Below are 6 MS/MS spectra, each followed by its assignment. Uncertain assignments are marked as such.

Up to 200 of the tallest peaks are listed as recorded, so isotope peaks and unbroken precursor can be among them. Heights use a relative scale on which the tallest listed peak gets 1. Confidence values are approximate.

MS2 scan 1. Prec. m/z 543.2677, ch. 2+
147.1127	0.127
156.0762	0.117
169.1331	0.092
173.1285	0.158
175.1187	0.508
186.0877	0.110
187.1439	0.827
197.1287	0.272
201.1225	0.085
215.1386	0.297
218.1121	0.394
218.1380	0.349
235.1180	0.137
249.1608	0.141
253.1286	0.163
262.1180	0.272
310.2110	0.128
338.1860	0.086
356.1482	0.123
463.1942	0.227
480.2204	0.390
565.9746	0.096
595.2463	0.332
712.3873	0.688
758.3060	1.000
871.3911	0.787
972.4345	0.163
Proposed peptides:
  LTIYDW[Trp->Kynurenin]DR (confidence 0.90)
PTMs: oxidation to kynurenine on W6 | Precursor mass error: +1.8 ppm | Organism: Homo sapiens
Explained peaks:
ion	m/z
y1	175.1187
y3	480.2204
y4	595.2463
y5	758.3060
y6	871.3911
y7	972.4345
b2	215.1386
y3-NH3	463.1942
b2-H2O	197.1287
b3-H2O	310.2110
a2	187.1439

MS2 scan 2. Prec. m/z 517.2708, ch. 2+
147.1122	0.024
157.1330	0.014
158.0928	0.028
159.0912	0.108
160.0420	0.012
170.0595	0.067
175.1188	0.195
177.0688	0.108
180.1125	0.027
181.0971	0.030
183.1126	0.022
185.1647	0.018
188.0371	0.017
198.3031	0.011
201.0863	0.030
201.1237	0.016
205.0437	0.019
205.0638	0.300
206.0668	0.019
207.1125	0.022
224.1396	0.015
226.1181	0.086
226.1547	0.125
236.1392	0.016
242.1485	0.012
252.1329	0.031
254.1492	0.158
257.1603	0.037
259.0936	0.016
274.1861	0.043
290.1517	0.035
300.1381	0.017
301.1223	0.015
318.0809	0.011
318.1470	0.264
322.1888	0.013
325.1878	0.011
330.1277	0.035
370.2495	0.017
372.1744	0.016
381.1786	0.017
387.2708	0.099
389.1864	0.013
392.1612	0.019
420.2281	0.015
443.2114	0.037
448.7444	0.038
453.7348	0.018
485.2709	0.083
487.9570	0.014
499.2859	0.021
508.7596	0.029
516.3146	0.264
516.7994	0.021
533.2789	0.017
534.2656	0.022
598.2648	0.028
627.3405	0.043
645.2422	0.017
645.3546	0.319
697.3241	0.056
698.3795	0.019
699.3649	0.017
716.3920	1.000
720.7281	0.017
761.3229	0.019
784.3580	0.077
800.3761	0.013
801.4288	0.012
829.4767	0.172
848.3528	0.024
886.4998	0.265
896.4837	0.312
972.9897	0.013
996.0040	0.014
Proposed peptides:
  M[Oxidation]GLAEELVR (confidence 0.99)
PTMs: oxidation on M1 | Precursor mass error: -0.3 ppm | Organism: Homo sapiens
Explained peaks:
ion	m/z
y1	175.1188
y2	274.1861
y3	387.2708
y5	645.3546
y6	716.3920
y7	829.4767
y8	886.4998
b2	205.0638
b3	318.1470
b4	389.1864
y1-NH3	158.0928
y2-NH3	257.1603
y4-NH3	499.2859
y5-H2O	627.3405
y6-H2O	698.3795
y6-NH3	699.3649
b3-CH4SO	254.1492
b3-H2O	300.1381
b4-CH4SO	325.1878
a2	177.0688
a3	290.1517
precursor-CH4SO++	485.2709
precursor-NH3++	508.7596
internal AE	201.0863
internal GLA	242.1485
internal EE	259.0936
internal AEE	330.1277
internal EEL	372.1744
internal LAEE	443.2114
b2 13C	206.0668

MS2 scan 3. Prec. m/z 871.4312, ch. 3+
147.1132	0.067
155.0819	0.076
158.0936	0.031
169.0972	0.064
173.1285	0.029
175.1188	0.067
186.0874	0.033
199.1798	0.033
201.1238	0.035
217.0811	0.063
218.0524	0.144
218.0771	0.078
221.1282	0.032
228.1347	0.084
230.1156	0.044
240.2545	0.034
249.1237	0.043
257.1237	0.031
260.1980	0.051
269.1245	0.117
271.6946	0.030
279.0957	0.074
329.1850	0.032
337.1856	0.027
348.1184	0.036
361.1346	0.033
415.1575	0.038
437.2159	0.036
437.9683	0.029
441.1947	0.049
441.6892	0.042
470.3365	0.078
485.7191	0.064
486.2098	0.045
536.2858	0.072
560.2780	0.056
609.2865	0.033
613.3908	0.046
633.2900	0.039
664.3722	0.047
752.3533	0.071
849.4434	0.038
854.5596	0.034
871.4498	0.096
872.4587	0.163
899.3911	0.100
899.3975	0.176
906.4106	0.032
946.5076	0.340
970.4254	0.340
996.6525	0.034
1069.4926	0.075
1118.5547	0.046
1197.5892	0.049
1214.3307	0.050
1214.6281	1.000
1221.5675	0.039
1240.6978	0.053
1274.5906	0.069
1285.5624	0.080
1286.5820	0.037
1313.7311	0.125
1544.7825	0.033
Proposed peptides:
  HGLEVSEM[Oxidation]AVSELPGNPNAVW[Trp->Kynurenin]TVR (confidence 0.85)
  something else (confidence 0.15)
PTMs: oxidation on M8 and oxidation to kynurenine on W21 | Precursor mass error: +0.7 ppm | Organism: Homo sapiens
Explained peaks:
ion	m/z
y1	175.1188
y5	664.3722
y7	849.4434
y8	946.5076
y11	1214.6281
b4	437.2159
b5	536.2858
b7	752.3533
b8	899.3911
b9	970.4254
b9++	485.7191
b10	1069.4926
b12	1285.5624
y1-NH3	158.0936
y11-NH3	1197.5892
b8-H2O++	441.1947
b12-CH4SO	1221.5675
internal PG	155.0819
internal TV-CO	173.1285
internal NA	186.0874
internal TV	201.1238
internal SE	217.0811
internal PGN	269.1245
internal EM[Oxidation]A	348.1184

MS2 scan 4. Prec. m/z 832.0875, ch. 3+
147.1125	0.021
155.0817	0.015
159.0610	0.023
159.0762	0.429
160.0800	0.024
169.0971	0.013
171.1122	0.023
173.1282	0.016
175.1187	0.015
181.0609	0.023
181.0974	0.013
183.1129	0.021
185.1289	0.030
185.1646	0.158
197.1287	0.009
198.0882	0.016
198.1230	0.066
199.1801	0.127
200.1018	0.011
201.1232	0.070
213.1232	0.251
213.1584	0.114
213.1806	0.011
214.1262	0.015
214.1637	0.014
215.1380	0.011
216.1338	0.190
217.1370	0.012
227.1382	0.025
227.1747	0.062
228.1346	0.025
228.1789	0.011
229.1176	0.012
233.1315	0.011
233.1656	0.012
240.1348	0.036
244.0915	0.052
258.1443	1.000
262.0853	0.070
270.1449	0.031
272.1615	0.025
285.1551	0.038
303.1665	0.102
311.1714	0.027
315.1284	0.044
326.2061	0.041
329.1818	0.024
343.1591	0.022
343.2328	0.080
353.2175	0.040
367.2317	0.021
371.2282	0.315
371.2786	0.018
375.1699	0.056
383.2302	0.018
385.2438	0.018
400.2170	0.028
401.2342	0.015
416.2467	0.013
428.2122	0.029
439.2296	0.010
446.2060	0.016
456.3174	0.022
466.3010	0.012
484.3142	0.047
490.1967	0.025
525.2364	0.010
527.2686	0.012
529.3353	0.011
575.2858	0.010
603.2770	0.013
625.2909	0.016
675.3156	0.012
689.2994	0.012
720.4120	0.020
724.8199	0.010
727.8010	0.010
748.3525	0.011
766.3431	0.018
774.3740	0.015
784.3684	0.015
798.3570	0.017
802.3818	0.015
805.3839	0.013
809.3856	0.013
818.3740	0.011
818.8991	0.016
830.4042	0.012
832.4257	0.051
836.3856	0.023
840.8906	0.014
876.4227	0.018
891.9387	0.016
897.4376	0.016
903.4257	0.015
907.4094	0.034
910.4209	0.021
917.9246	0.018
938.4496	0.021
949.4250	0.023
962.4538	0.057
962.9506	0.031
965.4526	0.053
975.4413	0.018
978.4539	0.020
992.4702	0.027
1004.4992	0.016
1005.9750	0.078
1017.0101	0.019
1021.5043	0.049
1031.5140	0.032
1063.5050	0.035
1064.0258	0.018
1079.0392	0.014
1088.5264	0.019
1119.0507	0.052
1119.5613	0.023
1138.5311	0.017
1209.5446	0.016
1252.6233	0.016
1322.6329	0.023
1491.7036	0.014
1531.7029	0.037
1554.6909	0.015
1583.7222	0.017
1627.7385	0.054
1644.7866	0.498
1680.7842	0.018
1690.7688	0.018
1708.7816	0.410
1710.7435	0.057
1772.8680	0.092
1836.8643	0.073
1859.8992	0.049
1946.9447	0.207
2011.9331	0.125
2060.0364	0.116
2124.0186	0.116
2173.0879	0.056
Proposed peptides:
  SAVLISSKPGC[+71.0371]FIAGADINMLAAC[+71.0371] (confidence 0.65)
  something else (confidence 0.35)
Explained peaks:
ion	m/z
y9	992.4702
y14	1554.6909
y16	1708.7816
y17	1836.8643
y18++	962.4538
y19++	1005.9750
y20	2124.0186
y21++	1119.0507
b2	159.0762
b3	258.1443
b4	371.2282
b5	484.3142
y9-NH3	975.4413
y16-H2O	1690.7688
y17-NH3++	910.4209
b3-H2O	240.1348
b4-H2O	353.2175
b5-H2O	466.3010
a4	343.2328
a5	456.3174
internal PG	155.0817
internal AV	171.1122
internal IS-CO	173.1282
internal IS-H2O	183.1129
internal IA	185.1289
internal VL-CO	185.1646
internal SK-H2O	198.1230
internal LI-CO	199.1801
internal AGA	200.1018
internal IS	201.1232
internal VL	213.1584
internal SK	216.1338
internal LI	227.1747
internal IN	228.1346
internal DI	229.1176
internal GAD	244.0915
internal SSK-H2O	285.1551
internal SSK	303.1665
internal AGAD	315.1284
internal DIN	343.1591
internal SSKP	400.2170
internal ISSK	416.2467
b2 13C	160.0800
internal VL 13C	214.1637
internal SK 13C	217.1370
internal LI 13C	228.1789
y18++ 13C	962.9506
y21++ 13C	1119.5613

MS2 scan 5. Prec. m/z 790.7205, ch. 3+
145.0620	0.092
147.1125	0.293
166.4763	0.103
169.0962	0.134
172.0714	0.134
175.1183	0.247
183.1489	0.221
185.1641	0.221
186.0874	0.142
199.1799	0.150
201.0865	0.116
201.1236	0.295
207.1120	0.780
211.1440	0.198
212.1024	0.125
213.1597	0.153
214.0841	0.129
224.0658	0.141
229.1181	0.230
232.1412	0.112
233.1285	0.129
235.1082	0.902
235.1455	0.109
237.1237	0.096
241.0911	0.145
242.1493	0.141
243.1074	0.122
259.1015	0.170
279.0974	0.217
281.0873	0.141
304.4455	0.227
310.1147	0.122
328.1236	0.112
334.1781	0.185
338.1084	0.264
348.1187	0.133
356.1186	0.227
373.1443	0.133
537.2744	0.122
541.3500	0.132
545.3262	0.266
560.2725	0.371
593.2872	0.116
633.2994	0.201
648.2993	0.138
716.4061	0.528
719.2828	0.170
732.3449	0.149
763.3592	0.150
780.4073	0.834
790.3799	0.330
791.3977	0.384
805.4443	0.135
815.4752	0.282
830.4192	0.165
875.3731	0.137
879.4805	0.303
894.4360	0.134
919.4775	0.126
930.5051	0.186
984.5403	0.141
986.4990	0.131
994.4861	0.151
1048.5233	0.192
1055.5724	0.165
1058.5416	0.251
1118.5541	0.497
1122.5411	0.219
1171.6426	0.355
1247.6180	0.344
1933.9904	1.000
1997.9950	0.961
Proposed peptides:
  GGGSNPLEGTQHLQDVPYVM[Oxidation]VR (confidence 0.90)
PTMs: oxidation on M20 | Precursor mass error: -1.6 ppm | Organism: Homo sapiens
Explained peaks:
ion	m/z
y1	175.1183
y6	780.4073
y7	879.4805
y8	994.4861
y9	1122.5411
y15++	894.4360
y17	1997.9950
b3	172.0714
b4	259.1015
b5	373.1443
y6-CH4SO	716.4061
y7-CH4SO	815.4752
y8-CH4SO	930.5051
y10-CH4SO	1171.6426
y17-CH4SO	1933.9904
b4-H2O	241.0911
b5-NH3	356.1186

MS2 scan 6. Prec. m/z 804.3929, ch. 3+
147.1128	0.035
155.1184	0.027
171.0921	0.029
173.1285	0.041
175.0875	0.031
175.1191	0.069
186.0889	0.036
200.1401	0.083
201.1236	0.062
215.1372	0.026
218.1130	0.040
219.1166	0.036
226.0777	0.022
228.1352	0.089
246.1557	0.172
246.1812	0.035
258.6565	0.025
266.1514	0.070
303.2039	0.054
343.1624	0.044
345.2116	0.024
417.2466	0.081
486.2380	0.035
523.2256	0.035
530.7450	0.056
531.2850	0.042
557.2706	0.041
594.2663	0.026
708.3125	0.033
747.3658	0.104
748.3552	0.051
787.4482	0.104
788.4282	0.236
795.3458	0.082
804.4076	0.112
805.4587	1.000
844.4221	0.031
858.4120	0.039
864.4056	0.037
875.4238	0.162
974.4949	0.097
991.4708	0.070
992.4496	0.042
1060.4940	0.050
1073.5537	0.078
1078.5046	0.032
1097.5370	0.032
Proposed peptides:
  N[Deamidated]GNHVANSPVSIM[Oxidation]VVQSEIGDAR (confidence 0.75)
  NGN[Deamidated]HVANSPVSIM[Oxidation]VVQSEIGDAR (confidence 0.15)
The doubt is over which residue is modified.
Organism: Homo sapiens
Explained peaks (best match):
ion	m/z
y1	175.1191
y2	246.1557
y5	531.2850
y5++	266.1514
y7	747.3658
y8	875.4238
y9	974.4949
y10	1073.5537
b5	523.2256
b6	594.2663
b7	708.3125
b8	795.3458
b10	991.4708
b11	1078.5046
y8-NH3	858.4120
b11-H2O	1060.4940
b11-H2O++	530.7450
internal SI-CO	173.1285
internal AN	186.0889
internal VQ-CO	200.1401
internal SI	201.1236
internal VQ	228.1352

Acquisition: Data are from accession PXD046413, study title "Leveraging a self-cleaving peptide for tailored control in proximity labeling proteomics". The sample material stems from Homo sapiens. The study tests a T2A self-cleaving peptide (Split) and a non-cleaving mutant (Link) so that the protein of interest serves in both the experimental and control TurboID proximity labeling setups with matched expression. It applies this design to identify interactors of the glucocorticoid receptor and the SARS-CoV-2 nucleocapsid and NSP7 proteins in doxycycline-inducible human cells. Enzyme used for proteolysis: trypsin. Analysis was carried out on Q Exactive HF. Peaks come from MaxQuant's processed lists, in which most multiply charged fragments are given as 1+.